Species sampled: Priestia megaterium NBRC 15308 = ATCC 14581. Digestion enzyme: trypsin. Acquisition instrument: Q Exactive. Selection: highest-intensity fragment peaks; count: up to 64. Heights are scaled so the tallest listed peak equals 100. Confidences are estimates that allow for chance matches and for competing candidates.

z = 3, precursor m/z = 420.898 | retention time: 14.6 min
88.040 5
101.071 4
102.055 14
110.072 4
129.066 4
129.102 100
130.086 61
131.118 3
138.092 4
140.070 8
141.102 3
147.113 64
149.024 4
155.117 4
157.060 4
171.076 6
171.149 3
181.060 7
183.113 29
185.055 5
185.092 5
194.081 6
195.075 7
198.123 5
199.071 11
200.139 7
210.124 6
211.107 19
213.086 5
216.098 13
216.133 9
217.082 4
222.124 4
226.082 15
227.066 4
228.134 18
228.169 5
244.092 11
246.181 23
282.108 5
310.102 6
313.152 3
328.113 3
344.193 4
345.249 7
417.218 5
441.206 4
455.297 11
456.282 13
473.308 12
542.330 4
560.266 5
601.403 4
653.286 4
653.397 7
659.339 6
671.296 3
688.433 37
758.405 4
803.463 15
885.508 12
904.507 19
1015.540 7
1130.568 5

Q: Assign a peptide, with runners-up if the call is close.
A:
- LNETDSKQVVK (prob. 99%)

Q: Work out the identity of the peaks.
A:
  88.040 immonium D
  101.071 immonium Q
  102.055 immonium E
  129.102 y1-H2O
  130.086 y1-NH3
  147.113 y1
  198.123 int SK-H2O
  199.071 int TD-H2O
  200.139 a2
  210.124 b2-H2O
  211.107 b2-NH3
  216.098 int NE-CO
  216.133 int SK
  217.082 int TD
  226.082 int NE-H2O
  228.134 b2
  228.169 y2-H2O
  244.092 int NE
  246.181 y2
  344.193 int SKQ
  345.249 y3
  455.297 y4-H2O
  456.282 y4-NH3
  473.308 y4
  601.403 y5
  688.433 y6
  803.463 y7
  904.507 y8
  1015.540 y9-H2O
  1130.568 y10-NH3

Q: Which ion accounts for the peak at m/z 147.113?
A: The ion at m/z 147.113 is y1, corresponding to the last residue (K), charge 1+.

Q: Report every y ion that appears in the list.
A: y1, y2, y3, y4, y5, y6, y7 and y8.